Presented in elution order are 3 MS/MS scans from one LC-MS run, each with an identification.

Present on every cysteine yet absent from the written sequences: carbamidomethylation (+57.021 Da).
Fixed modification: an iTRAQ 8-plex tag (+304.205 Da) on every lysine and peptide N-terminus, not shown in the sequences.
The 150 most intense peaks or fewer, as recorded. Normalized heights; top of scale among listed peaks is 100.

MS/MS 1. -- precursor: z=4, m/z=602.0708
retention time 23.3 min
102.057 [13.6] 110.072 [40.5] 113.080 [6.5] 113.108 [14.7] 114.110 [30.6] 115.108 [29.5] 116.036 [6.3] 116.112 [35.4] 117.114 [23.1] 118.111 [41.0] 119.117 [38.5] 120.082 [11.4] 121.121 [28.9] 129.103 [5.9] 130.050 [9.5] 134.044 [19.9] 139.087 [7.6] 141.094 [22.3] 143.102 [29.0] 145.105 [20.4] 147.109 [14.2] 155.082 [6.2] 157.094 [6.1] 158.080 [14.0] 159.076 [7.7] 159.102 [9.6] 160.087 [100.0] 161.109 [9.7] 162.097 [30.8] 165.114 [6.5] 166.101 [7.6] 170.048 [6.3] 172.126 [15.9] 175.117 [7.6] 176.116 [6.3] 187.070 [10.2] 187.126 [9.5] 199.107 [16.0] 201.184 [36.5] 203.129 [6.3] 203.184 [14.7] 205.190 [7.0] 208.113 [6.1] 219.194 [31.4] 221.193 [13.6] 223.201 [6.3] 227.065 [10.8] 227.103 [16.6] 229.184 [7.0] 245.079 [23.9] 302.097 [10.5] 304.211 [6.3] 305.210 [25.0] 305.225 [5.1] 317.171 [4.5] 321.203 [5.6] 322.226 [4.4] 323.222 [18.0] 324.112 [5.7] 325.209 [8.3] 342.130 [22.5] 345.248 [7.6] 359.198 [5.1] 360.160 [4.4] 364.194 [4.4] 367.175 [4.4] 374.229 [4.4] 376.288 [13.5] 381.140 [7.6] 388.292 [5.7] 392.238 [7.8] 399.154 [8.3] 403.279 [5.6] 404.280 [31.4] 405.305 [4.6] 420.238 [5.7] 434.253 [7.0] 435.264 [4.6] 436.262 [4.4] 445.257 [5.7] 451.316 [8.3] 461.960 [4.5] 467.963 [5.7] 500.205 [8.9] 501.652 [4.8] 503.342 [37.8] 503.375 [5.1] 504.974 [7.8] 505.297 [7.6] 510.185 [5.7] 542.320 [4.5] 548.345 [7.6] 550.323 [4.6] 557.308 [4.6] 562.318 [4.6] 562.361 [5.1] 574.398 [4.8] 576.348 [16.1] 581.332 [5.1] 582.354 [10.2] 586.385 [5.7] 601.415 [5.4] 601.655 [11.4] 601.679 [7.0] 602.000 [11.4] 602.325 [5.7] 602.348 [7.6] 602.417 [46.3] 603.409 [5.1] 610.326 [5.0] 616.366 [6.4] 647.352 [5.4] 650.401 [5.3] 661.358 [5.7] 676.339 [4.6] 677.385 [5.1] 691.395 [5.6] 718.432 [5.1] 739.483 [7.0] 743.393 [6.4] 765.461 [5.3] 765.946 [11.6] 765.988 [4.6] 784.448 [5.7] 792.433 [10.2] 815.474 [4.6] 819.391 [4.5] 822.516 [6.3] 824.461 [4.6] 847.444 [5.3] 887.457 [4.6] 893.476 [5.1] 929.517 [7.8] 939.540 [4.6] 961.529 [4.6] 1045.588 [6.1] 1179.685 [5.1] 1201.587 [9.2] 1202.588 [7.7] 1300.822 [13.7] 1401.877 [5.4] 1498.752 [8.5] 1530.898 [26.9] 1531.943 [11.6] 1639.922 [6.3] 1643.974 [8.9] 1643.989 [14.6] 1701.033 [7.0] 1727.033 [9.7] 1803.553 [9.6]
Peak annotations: {"134.044": "y1 +D", "404.280": "b1 +V", "503.342": "b2 +V", "739.483": "b4 +VH", "586.385": "b5²⁺ +K", "1300.822": "b6 +E", "1401.877": "b7 +T", "467.963": "b7³⁺", "1530.898": "b8 +E", "765.946": "b8²⁺", "1643.989": "b9 +I", "822.516": "b9²⁺", "582.354": "b10³⁺ +T", "116.036": "y1-H2O", "245.079": "y2-H2O", "302.097": "y3-H2O", "1727.033": "b10-H2O", "376.288": "a1", "342.130": "int PED", "110.072": "Imm-H", "305.210": "cleaved tag", "113.108": "tag reporter", "114.110": "tag reporter", "115.108": "tag reporter", "116.112": "tag reporter", "117.114": "tag reporter", "118.111": "tag reporter", "119.117": "tag reporter", "121.121": "tag reporter"}
Candidates, best first: {"VVVHKETEITPEDGED": "99%"}
Calculated monoisotopic mass: 2404.2583 Da
Protein: Band 4.1-like protein 3 (Epb41l3, Q9WV92)
Measured neutral mass: 2404.254 Da

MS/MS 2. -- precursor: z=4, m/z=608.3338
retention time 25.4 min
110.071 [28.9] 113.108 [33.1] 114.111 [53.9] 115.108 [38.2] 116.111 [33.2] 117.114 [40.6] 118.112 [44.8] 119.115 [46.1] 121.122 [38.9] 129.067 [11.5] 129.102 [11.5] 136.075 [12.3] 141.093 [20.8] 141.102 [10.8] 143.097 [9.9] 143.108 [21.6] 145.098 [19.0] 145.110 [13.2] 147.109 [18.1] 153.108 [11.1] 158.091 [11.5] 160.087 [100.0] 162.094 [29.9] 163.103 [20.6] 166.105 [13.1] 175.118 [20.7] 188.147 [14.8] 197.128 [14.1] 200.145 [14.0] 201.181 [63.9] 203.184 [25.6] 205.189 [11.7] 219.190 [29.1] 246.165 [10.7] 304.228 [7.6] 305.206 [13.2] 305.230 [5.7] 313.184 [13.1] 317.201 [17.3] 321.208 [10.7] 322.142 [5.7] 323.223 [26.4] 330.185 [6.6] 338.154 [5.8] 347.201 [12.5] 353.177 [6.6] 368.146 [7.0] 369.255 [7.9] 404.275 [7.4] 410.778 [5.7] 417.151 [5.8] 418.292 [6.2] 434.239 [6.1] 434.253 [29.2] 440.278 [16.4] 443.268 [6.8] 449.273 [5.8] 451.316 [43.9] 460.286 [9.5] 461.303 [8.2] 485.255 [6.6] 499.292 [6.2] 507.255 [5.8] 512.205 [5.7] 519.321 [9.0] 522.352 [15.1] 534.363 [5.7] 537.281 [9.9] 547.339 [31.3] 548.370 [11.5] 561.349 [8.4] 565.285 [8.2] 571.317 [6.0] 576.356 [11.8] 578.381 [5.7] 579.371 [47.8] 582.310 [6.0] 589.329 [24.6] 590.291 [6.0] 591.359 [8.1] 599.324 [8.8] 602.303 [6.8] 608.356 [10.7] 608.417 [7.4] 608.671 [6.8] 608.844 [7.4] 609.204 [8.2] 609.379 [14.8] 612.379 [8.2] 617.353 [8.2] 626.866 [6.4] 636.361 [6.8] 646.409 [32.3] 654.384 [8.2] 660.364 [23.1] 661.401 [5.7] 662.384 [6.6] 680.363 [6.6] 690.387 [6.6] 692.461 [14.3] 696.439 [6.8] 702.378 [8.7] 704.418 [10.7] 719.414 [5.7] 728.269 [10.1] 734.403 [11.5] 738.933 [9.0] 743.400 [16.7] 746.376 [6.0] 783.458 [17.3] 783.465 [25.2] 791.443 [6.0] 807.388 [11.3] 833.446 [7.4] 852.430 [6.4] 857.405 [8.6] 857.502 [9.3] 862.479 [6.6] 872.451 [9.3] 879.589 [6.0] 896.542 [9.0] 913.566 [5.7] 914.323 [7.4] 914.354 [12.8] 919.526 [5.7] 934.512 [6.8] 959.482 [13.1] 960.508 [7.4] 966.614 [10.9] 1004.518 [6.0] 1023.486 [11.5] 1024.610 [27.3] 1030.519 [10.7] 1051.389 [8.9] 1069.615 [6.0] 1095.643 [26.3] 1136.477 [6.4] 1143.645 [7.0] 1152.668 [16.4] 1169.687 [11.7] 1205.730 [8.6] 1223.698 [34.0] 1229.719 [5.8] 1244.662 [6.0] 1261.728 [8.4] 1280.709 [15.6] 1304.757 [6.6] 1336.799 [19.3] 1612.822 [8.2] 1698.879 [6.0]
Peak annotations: {"175.118": "y1 +R", "347.201": "y3 +TA", "460.286": "y4 +L", "589.329": "y5 +E", "660.364": "y6 +A", "807.388": "y7 +M[Oxidation]", "1023.486": "y9 +SE", "369.255": "b1²⁺ +K", "966.614": "b3 +TQ", "1095.643": "b4 +E", "1223.698": "b5 +Q", "1336.799": "b6 +L", "704.418": "b7²⁺ +A", "158.091": "y1-NH3", "571.317": "y5-H2O", "743.400": "y7-CH4SO", "410.778": "b2-H2O²⁺", "738.933": "b8-H2O²⁺", "113.108": "tag reporter", "114.111": "tag reporter", "115.108": "tag reporter", "116.111": "tag reporter", "117.114": "tag reporter", "118.112": "tag reporter", "119.115": "tag reporter", "121.122": "tag reporter"}
Candidates, best first: {"KTQEQLASEM[Oxidation]AELTAR": "99%"}
Calculated monoisotopic mass: 2429.3045 Da
Protein: Moesin (Msn, P26041)
Measured neutral mass: 2429.306 Da

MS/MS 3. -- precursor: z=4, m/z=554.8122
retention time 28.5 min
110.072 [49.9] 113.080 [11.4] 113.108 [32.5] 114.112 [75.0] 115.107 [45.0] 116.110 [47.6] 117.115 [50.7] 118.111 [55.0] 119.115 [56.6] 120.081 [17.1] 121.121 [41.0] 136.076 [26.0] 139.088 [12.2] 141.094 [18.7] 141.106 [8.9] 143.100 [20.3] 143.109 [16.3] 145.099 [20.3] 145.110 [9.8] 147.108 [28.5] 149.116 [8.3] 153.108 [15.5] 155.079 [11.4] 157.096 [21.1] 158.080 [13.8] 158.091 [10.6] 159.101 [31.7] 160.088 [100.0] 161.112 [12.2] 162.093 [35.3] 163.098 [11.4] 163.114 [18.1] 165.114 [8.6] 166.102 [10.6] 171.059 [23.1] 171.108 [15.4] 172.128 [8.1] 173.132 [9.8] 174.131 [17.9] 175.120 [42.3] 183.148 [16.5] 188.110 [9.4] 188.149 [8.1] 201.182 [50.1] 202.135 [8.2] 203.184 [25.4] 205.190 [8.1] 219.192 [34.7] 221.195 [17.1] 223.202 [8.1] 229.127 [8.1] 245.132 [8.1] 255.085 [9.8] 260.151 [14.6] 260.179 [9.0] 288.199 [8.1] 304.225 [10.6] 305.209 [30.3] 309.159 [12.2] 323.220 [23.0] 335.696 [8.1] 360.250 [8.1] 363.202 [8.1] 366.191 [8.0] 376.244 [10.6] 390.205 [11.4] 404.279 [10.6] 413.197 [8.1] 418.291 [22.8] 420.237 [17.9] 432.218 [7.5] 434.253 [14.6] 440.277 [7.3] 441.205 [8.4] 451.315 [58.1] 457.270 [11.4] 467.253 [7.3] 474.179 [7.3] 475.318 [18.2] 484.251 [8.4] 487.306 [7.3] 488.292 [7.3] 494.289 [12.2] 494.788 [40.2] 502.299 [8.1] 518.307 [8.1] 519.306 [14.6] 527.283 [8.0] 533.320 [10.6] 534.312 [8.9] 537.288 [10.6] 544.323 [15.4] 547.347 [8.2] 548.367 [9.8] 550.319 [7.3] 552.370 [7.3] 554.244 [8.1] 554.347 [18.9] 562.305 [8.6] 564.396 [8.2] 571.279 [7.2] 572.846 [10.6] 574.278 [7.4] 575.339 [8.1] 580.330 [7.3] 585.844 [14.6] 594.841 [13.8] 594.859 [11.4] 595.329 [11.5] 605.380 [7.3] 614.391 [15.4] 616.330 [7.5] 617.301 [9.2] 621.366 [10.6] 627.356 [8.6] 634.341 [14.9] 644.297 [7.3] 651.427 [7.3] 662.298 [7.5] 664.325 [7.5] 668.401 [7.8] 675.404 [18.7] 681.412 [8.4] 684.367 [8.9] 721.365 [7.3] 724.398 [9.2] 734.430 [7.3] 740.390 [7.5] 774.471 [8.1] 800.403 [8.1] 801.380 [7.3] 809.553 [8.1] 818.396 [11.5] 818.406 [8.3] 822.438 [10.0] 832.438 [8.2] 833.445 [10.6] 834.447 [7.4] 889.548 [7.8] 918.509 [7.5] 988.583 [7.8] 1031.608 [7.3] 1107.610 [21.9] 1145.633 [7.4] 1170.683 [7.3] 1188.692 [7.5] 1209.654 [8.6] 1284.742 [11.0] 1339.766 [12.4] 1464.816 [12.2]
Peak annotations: {"175.120": "y1 +R", "519.306": "y4 +STR", "260.151": "y4²⁺", "721.365": "y6 +SD", "818.406": "y7 +P", "418.291": "b1 +I", "475.318": "b2 +G", "988.583": "b6", "494.788": "b6²⁺", "544.323": "b7²⁺ +V", "1188.692": "b8 +T", "594.841": "b8²⁺", "158.091": "y1-NH3", "617.301": "y5-NH3", "309.159": "y5-NH3²⁺", "800.403": "y7-H2O", "801.380": "y7-NH3", "614.391": "b3-NH3", "1170.683": "b8-H2O", "585.844": "b8-H2O²⁺", "550.319": "prec-H2O⁴⁺", "305.209": "cleaved tag", "113.108": "tag reporter", "114.112": "tag reporter", "115.107": "tag reporter", "116.110": "tag reporter", "117.115": "tag reporter", "118.111": "tag reporter", "119.115": "tag reporter", "121.121": "tag reporter"}
Candidates, best first: {"IGRIEDVTPIPSDSTRR": "99%"}
Calculated monoisotopic mass: 2215.2227 Da
Protein: Small ribosomal subunit protein uS11 (Rps14, P62264)
Measured neutral mass: 2215.220 Da

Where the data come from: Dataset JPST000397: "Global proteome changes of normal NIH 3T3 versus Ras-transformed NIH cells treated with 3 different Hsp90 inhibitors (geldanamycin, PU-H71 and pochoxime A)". The biological material was derived from Mus musculus. The sample: material: cultured fibroblast cells; time: 24 h treatment; medium: DMEM with 10% fetal bovine serum; mixed in run: normal NIH-3T3 and Ras-transformed NIH-3T3 cells treated with vehicle (DMSO), geldanamycin, PU-H71 or pochoxime A. Protease for the digest: trypsin. Note that the instrument was TripleTOF 5600.